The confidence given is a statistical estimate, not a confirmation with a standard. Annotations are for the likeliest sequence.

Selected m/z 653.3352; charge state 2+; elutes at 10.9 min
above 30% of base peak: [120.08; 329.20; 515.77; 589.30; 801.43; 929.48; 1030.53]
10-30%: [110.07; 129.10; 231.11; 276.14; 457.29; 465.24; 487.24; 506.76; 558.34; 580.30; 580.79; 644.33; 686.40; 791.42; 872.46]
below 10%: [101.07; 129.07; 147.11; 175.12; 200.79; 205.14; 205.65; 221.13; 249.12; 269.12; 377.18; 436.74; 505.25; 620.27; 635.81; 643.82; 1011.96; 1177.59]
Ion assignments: 175.12 [y1 +R], 329.20 [y3 +PG], 457.29 [y4 +K], 558.34 [y5 +T], 686.40 [y6 +Q], 801.43 [y7 +D], 872.46 [y8 +A], 436.74 [y8++], 929.48 [y9 +G], 465.24 [y9++], 1030.53 [y10 +T], 515.77 [y10++], 1177.59 [y11 +F], 589.30 [y11++], 129.07 [b2 +GA], 276.14 [b3 +F], 377.18 [b4 +T], 505.25 [b6 +GA], 620.27 [b7 +D], 506.76 [y10-H2O++], 580.30 [y11-H2O++], 580.79 [y11-NH3++], 487.24 [b6-H2O], 101.07 [a2], 644.33 [precursor-H2O++], 221.13 [internal-FT-CO], 231.11 [internal-FT-H2O], 249.12 [internal-FT], 120.08 [immonium F]
ID: GAFTGADQTKPGR, 0.99
PTMs: none; Formula: C55H88N18O19; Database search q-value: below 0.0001; Protein: Sigma-54-dependent Fis family transcriptional regulator (C3Y92_12255, A0A4P6HLD4); Observed mass: 1304.656 Da; Order not fixed by the main ion series: G1-A2, P11-G12

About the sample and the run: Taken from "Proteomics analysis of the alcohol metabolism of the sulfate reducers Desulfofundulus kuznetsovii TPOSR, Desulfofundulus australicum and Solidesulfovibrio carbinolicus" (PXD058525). Recorded for this sample: material: cells; genotype: wild type; treatment: electron donor: methanol; dose: 20 mM; medium: sulfate basal medium with cobalt and vitamin B12; time: mid-exponential phase. Proteins were digested with trypsin. Which instrument and fragmentation? Orbitrap Exploris 480 and HCD.